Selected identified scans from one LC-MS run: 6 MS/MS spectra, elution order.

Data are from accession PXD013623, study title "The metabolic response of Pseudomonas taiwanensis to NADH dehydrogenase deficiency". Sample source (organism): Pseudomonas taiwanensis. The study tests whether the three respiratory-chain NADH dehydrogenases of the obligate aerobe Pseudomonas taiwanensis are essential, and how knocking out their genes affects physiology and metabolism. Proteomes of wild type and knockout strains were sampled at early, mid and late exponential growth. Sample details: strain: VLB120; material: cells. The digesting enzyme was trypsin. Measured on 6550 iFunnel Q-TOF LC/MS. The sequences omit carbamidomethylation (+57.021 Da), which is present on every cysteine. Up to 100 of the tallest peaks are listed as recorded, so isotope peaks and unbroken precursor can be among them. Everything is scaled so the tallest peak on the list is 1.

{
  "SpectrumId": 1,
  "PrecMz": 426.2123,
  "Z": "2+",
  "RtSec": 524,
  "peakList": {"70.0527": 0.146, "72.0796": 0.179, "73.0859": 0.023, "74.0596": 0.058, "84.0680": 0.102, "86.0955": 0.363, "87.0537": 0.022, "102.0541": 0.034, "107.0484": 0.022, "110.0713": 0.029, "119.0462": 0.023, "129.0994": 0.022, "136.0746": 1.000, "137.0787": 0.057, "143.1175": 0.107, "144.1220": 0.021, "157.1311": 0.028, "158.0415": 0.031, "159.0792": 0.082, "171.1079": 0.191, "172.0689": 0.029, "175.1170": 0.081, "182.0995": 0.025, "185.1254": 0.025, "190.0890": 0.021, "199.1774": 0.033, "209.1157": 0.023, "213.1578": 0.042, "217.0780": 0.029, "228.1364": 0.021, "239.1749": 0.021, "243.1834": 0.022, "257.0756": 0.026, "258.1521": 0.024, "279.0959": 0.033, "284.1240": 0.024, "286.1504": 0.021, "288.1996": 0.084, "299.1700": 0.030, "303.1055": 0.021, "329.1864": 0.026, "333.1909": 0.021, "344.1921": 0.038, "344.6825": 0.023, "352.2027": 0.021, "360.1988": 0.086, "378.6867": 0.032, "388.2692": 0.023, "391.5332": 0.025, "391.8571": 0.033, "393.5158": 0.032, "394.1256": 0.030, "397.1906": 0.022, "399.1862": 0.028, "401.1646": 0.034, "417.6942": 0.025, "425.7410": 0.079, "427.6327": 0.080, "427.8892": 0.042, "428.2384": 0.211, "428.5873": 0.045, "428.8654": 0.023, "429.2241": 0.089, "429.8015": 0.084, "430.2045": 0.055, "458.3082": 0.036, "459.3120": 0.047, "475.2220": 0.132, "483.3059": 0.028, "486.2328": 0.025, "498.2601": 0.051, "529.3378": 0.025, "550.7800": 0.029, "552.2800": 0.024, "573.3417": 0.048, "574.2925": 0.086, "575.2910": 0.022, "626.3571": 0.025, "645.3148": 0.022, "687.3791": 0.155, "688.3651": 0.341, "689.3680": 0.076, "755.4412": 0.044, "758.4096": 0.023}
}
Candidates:
- YN(+0.98)DAVIR [0.90]
Modified residues: deamidation on N2
Matched intensity: 44%
Bonds covered: 5 of 6
Protein match: Small ribosomal subunit protein bS6 (rpsF, A0A7L9GL49)
Assigned peaks:
mz,ion
175.1170,y1
288.1996,y2
458.3082,y4
573.3417,y5
688.3651,y6
344.6825,y6^2+
279.0959,b2
394.1256,b3
417.6942,p-NH3^2+
213.1578,int. VI
401.1646,int. N(+0.98)DAV
72.0796,V immonium
86.0955,L/I immonium
136.0746,Y immonium
137.0787,Y immonium iso1
689.3680,y6 iso1

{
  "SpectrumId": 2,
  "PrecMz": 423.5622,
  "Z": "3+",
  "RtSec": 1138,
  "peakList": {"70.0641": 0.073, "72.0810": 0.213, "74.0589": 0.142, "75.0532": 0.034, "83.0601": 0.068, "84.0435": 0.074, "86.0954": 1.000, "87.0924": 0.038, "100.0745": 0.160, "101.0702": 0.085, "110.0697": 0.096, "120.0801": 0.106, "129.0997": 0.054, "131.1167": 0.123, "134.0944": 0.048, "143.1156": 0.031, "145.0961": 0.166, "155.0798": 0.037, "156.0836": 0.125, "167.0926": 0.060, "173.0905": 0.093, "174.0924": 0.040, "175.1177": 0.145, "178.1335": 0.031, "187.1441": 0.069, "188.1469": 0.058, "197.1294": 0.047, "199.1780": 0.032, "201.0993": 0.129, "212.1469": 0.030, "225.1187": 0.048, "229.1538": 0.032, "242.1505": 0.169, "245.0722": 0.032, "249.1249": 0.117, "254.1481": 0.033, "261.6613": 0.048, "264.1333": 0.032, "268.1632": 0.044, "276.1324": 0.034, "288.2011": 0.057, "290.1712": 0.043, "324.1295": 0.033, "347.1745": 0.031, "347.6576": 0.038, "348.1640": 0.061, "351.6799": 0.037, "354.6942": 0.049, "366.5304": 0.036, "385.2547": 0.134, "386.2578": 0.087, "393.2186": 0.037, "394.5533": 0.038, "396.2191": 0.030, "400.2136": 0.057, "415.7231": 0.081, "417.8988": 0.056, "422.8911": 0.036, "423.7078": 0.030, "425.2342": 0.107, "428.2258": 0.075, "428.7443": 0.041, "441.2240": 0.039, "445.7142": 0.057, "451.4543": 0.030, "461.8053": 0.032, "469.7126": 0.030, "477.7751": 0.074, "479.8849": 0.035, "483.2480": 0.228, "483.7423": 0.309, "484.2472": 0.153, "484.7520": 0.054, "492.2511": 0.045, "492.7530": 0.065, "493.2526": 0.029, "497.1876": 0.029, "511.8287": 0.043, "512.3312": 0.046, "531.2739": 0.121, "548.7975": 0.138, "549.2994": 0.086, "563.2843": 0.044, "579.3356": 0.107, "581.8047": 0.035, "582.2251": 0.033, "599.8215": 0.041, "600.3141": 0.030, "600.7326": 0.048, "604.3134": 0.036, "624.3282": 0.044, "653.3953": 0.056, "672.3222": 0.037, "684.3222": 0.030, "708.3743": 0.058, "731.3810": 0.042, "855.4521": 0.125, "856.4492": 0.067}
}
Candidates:
- ATLQFEGHPIR [0.99]
Modified residues: none
Matched intensity: 54%
Bonds covered: 9 of 10
Assigned peaks:
mz,ion
175.1177,y1
288.2011,y2
385.2547,y3
261.6613,y4^2+
579.3356,y5
290.1712,y5^2+
708.3743,y6
354.6942,y6^2+
855.4521,y7
428.2258,y7^2+
492.2511,y8^2+
548.7975,y9^2+
173.0905,b2
483.2480,y8-H2O^2+
483.7423,y8-NH3^2+
155.0798,b2-H2O
268.1632,b3-H2O
396.2191,b4-H2O
672.3222,b6-H2O
145.0961,a2
242.1505,int. LQ
276.1324,int. QF
324.1295,int. EGH
70.0641,P immonium
74.0589,T immonium
84.0435,E-H2O immonium
86.0954,L/I immonium
101.0702,Q immonium
110.0697,H immonium
120.0801,F immonium
484.2472,y8-NH3^2+ iso1
484.7520,y8-NH3^2+ iso2
549.2994,y9^2+ iso1
856.4492,y7 iso1

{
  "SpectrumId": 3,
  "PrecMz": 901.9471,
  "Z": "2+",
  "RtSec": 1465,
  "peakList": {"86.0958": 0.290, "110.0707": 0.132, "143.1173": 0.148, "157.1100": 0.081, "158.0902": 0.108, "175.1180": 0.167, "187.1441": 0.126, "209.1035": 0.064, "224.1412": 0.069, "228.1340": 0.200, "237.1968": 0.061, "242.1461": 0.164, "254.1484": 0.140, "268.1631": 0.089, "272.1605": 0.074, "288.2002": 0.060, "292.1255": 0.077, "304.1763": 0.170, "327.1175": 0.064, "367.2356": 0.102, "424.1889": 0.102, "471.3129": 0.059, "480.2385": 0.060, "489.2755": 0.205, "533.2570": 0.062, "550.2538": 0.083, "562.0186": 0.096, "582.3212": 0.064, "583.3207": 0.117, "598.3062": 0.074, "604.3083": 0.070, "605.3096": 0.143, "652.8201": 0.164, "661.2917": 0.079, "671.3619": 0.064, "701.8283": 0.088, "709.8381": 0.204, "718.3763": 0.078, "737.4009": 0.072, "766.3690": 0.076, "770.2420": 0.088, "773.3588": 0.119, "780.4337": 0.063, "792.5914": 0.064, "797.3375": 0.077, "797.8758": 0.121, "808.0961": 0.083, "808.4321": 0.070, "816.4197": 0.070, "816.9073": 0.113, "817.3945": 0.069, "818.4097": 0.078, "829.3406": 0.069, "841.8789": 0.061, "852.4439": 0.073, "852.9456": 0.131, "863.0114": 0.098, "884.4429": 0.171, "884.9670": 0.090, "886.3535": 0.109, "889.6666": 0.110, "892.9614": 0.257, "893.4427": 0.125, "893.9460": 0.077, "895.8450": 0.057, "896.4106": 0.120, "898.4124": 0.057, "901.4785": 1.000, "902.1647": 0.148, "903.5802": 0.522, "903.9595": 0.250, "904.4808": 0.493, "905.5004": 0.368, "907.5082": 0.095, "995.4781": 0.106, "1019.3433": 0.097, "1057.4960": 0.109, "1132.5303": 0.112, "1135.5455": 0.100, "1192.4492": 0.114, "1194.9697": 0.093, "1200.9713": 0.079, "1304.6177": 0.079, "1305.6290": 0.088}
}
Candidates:
- GITINTAHVEYN(+0.98)SNIR [0.98]
Modified residues: deamidation on N12
Matched intensity: 32%
Bonds covered: 11 of 15
Protein match: Elongation factor Tu (tuf, A0ABR6VFV8)
Assigned peaks:
mz,ion
175.1180,y1
288.2002,y2
489.2755,y4
604.3083,y5
896.4106,y7
995.4781,y8
1132.5303,y9
1304.6177,y11
652.8201,y11^2+
709.8381,y12^2+
766.3690,y13^2+
816.9073,y14^2+
272.1605,b3
671.3619,b7
808.4321,b8
907.5082,b9
157.1100,y1-H2O
158.0902,y1-NH3
254.1484,b3-H2O
367.2356,b4-H2O
582.3212,b6-H2O
143.1173,a2
780.4337,a8
892.9614,p-H2O^2+
893.4427,p-NH3^2+
86.0958,L/I immonium
110.0707,H immonium
893.9460,p-NH3^2+ iso1
1305.6290,y11 iso1

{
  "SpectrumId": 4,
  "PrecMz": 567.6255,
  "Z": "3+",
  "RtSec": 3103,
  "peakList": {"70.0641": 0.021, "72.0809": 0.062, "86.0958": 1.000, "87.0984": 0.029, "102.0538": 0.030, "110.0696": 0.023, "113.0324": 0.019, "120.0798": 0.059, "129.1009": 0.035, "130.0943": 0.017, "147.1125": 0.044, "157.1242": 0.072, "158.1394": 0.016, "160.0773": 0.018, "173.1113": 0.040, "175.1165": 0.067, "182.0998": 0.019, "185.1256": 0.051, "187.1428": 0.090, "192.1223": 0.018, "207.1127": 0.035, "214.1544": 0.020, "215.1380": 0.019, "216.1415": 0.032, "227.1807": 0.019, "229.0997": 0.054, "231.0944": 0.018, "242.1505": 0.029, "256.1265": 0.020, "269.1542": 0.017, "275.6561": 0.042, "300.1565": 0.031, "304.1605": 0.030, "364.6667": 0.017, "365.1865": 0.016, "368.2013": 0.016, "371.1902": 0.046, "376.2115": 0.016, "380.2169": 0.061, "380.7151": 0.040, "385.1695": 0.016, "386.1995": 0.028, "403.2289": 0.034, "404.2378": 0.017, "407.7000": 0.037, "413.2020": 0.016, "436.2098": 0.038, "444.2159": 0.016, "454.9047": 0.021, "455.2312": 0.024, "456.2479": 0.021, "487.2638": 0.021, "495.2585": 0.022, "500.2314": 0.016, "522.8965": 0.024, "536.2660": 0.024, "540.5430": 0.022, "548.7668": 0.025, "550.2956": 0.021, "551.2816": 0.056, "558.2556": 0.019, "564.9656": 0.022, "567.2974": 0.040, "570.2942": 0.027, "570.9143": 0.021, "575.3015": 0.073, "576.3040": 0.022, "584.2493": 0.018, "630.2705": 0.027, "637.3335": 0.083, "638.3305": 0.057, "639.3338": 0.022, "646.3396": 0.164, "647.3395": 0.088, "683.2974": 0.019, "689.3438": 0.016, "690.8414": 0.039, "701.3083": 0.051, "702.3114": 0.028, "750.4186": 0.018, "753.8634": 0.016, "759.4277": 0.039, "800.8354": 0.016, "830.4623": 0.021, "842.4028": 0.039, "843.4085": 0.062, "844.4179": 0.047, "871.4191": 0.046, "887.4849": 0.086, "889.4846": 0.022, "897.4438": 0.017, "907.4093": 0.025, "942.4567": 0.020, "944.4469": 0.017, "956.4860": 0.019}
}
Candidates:
- LASNEDALGAIAEAVEK [0.99]
Modified residues: none
Matched intensity: 52%
Bonds covered: 10 of 16
Protein match: Enolase (eno, A0A7L9GMD1)
Assigned peaks:
mz,ion
147.1125,y1
575.3015,y5
646.3396,y6
759.4277,y7
380.2169,y7^2+
830.4623,y8
887.4849,y9
185.1256,b2
386.1995,b4
630.2705,b6
701.3083,b7
871.4191,b9
942.4567,b10
129.1009,y1-H2O
683.2974,b7-H2O
242.1505,int. ALG
300.1565,int. DAL
371.1902,int. AEAV
72.0809,V immonium
86.0958,L/I immonium
102.0538,E immonium
87.0984,L/I immonium iso1
380.7151,y7^2+ iso1
576.3040,y5 iso1
647.3395,y6 iso1
702.3114,b7 iso1

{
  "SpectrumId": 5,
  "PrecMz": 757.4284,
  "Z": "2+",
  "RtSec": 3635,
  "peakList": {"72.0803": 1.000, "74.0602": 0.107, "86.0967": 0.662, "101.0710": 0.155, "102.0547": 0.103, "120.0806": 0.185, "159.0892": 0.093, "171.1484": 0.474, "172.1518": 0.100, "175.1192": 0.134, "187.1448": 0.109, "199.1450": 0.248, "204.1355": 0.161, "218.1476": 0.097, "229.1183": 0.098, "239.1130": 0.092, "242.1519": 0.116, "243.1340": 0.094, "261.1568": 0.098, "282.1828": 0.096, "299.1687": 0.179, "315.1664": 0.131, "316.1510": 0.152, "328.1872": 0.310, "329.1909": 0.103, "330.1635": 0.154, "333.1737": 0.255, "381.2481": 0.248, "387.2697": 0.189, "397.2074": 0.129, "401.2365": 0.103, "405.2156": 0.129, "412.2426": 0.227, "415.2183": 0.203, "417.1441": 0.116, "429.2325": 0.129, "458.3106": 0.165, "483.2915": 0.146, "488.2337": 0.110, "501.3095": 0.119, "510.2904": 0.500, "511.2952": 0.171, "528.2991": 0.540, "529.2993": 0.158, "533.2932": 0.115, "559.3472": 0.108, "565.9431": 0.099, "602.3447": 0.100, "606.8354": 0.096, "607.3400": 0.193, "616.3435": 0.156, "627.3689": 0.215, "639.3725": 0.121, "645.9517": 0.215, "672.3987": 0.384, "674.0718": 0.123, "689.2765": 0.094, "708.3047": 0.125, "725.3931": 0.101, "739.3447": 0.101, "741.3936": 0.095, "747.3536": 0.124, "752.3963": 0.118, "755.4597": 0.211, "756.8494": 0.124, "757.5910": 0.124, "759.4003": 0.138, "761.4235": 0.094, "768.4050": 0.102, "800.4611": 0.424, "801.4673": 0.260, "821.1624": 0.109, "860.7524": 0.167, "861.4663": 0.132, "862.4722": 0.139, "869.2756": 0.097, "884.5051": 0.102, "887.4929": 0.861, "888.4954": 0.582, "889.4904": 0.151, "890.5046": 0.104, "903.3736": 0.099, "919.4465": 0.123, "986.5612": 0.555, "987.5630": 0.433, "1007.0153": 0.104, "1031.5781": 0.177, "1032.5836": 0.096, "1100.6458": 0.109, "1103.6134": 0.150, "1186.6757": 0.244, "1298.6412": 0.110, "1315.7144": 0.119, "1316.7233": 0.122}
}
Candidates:
- VVESLVSGAVDALVR [0.99]
Modified residues: none
Matched intensity: 56%
Bonds covered: 10 of 14
Protein match: 6,7-dimethyl-8-ribityllumazine synthase (ribE, A0ABR6VDD3)
Assigned peaks:
mz,ion
175.1192,y1
387.2697,y3
458.3106,y4
672.3987,y6
800.4611,y8
887.4929,y9
986.5612,y10
1186.6757,y12
1315.7144,y13
199.1450,b2
328.1872,b3
415.2183,b4
528.2991,b5
627.3689,b6
397.2074,b4-H2O
510.2904,b5-H2O
171.1484,a2
229.1183,int. VE
315.1664,int. VSGA
316.1510,int. VES
330.1635,int. ESL
429.2325,int. VESL
72.0803,V immonium
86.0967,L/I immonium
102.0547,E immonium
172.1518,a2 iso1
329.1909,b3 iso1
511.2952,b5-H2O iso1
529.2993,b5 iso1
801.4673,y8 iso1
888.4954,y9 iso1
987.5630,y10 iso1
1316.7233,y13 iso1

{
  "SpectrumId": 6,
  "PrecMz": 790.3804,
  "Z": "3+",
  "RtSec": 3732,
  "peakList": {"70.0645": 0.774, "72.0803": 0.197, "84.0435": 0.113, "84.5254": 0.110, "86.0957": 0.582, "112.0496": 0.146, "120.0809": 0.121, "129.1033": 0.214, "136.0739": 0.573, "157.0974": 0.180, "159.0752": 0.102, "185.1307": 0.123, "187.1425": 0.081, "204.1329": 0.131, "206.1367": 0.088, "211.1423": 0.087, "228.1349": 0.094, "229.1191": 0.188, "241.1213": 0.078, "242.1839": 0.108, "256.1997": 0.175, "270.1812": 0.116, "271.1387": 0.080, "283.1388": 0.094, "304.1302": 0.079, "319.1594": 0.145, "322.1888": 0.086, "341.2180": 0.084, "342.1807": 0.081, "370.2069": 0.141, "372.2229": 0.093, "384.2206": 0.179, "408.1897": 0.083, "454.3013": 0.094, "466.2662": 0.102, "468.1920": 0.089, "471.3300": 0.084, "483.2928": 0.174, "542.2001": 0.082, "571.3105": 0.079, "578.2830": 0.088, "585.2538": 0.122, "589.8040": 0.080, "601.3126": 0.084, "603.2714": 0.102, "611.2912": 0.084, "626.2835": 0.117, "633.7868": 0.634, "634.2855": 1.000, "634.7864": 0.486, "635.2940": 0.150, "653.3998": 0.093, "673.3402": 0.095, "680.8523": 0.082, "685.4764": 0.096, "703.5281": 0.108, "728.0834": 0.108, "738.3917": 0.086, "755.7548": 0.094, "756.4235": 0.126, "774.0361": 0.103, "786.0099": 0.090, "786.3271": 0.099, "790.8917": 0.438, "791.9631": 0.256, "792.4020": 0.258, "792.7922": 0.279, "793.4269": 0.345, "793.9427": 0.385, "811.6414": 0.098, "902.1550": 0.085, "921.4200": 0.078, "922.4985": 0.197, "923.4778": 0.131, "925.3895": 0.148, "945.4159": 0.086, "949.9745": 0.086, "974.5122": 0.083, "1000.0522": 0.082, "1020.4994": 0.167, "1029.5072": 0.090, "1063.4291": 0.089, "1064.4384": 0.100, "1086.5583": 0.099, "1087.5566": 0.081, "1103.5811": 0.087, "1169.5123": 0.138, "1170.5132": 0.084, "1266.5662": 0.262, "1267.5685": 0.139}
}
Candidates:
- GVINVGLEGTYPPFSFQDEN(+0.98)GK [0.90]
Modified residues: deamidation on N20
Matched intensity: 43%
Bonds covered: 10 of 21
Protein match: Cystine ABC transporter substrate-binding protein (tcyJ, A0ABR6V962)
Assigned peaks:
mz,ion
204.1329,y2
319.1594,y3
925.3895,y8
1169.5123,y10
585.2538,y10^2+
1266.5662,y11
633.7868,y11^2+
157.0974,b2
270.1812,b3
384.2206,b4
483.2928,b5
653.3998,b7
1103.5811,b11
466.2662,b5-NH3
922.4985,b10-H2O
923.4778,b10-NH3
1086.5583,b11-NH3
129.1033,a2
242.1839,a3
159.0752,int. GT
228.1349,int. IN
271.1387,int. NVG
342.1807,int. PPF
70.0645,P immonium
72.0803,V immonium
84.0435,E-H2O immonium
86.0957,L/I immonium
120.0809,F immonium
136.0739,Y immonium
1087.5566,b11-NH3 iso1
1170.5132,y10 iso1
1267.5685,y11 iso1